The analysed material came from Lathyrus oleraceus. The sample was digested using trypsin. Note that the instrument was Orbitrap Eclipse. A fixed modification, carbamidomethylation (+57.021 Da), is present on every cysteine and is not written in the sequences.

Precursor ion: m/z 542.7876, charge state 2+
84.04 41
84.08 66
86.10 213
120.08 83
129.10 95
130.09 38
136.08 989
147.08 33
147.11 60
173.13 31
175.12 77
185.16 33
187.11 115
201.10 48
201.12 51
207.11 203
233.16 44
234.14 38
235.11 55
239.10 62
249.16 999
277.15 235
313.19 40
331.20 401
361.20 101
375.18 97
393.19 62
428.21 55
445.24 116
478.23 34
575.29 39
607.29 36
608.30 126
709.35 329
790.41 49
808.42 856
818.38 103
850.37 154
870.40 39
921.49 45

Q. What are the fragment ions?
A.
147.11 → y1 +K
234.14 → y2 +S
331.20 → y3 +P
445.24 → y4 +N
608.30 → y5 +Y
709.35 → y6 +T
808.42 → y7 +V
277.15 → b2 +YI
129.10 → y1-H2O
130.09 → y1-NH3
313.19 → y3-H2O
428.21 → y4-NH3
790.41 → y7-H2O
249.16 → a2
173.13 → int. VT-CO
201.12 → int. VT
478.23 → int. VTYN
84.08 → immonium K-NH3
86.10 → immonium L/I
136.08 → immonium Y

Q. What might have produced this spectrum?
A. YIVTYNPSK - confident, 99%

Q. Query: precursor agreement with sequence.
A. Computed m/z 542.7873, giving +0.5 ppm error.

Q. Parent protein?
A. Protein root UVB sensitive 6 (KIW84_040022, A0A9D4X413, Pisum sativum), residues 386 to 394.

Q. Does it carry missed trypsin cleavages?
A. None were missed.

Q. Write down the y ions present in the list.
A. y1, y2, y3, y4, y5, y6 and y7.